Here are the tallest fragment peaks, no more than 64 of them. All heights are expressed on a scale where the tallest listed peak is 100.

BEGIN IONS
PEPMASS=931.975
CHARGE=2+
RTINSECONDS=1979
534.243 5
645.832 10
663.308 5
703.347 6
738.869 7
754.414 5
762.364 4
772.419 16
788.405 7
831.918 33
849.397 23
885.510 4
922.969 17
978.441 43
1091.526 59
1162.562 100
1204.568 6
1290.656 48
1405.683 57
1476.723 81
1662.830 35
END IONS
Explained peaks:
762.36,y6
849.40,y7 +S
978.44,y8 +E
1091.53,y9 +I
1162.56,y10 +A
1290.66,y11 +K
645.83,y11++
1405.68,y12 +D
703.35,y12++
1476.72,y13 +A
738.87,y13++
788.41,y14++ +V
1662.83,y15 +S
831.92,y15++
772.42,b8
885.51,b9 +I
754.41,b8-H2O
922.97,precursor-H2O++
First choice: TVSVADKAIESVEETER
Assignment confidence: very high, 99%
Not ruled out: -
Modified residues: none
Formula: C77H131N21O32
Bond coverage: 10 of 16
Measured neutral mass: 1861.935 Da
Cleavage: one end was not made by the enzyme

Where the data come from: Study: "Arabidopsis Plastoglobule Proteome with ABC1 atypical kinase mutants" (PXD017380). Origin (species): Arabidopsis thaliana. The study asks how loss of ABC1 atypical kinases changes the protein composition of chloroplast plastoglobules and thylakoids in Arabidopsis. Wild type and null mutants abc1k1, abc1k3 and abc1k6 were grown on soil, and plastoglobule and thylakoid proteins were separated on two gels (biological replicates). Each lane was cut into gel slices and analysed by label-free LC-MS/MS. The digest was prepared with trypsin. Acquisition was done on Q Exactive.